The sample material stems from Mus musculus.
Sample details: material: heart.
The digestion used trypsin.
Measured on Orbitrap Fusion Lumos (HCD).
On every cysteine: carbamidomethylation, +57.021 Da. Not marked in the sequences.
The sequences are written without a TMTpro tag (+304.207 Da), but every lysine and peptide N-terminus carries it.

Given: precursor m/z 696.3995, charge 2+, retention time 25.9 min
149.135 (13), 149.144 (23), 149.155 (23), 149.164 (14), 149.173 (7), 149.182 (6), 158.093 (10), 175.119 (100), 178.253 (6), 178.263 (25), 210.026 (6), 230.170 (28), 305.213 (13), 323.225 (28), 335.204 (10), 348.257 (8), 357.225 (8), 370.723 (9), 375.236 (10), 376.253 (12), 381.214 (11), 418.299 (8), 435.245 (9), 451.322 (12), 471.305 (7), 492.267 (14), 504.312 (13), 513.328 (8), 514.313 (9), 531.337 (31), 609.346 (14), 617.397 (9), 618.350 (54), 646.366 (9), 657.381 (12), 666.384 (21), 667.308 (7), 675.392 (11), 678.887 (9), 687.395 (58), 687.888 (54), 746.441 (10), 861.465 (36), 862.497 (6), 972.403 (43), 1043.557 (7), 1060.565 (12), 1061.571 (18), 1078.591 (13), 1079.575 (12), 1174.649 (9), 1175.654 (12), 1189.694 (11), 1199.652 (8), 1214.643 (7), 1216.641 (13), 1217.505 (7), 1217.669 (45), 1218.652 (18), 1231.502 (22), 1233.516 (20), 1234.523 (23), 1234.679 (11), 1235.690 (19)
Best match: AQIEDSLRR
Conf.: confident
Other candidates: -
Precursor mass error: -0.6 ppm; Protein: Coiled-coil domain-containing protein 124 (Ccdc124, Q9D8X2); Protein's organism: Mus musculus; Precursor neutral mass: 1390.784 Da
Peaks accounted for: 175.119 = y1 +R | 531.337 = y4 +SLR | 646.366 = y5 +D | 376.253 = b1 +A | 504.312 = b2 +Q | 617.397 = b3 +I | 746.441 = b4 +E | 861.465 = b5 +D | 609.346 = b8++ +SLR | 158.093 = y1-NH3 | 513.328 = y4-H2O | 514.313 = y4-NH3 | 348.257 = a1 | 687.395 = p-H2O++ | 687.888 = p-NH3++ | 357.225 = internal-SLR | 305.213 = cleaved tag